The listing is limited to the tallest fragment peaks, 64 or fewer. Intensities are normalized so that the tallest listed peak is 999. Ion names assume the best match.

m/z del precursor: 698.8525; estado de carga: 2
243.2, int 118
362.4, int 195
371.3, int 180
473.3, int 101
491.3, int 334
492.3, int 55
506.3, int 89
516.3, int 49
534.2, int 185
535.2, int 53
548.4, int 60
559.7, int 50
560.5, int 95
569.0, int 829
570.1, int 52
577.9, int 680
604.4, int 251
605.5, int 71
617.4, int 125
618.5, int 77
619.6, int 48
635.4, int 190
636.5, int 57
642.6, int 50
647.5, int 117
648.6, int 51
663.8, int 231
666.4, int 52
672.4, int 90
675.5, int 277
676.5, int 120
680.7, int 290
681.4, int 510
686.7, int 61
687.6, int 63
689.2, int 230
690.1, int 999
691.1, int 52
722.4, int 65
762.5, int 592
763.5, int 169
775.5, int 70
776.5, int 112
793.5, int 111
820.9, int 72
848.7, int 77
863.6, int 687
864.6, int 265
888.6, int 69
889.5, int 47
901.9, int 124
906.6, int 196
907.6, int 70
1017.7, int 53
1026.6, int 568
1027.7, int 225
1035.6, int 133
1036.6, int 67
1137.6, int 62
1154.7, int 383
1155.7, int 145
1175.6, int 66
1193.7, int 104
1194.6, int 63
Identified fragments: nothing assigned
Best hit: unassigned
Observed mass: 1395.690 Da

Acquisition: This one is from Homo sapiens. Sample details: material: carotid atherosclerotic plaque tissue; clinical group: carotid atherosclerosis; method: SDS-PAGE in-gel tryptic digest, label-free LC-MS/MS; fraction: gel band 4. Digestion of the proteins employed trypsin. The fragmentation method was CID. Fragments were measured at unit resolution, so match them within 0.5 m/z.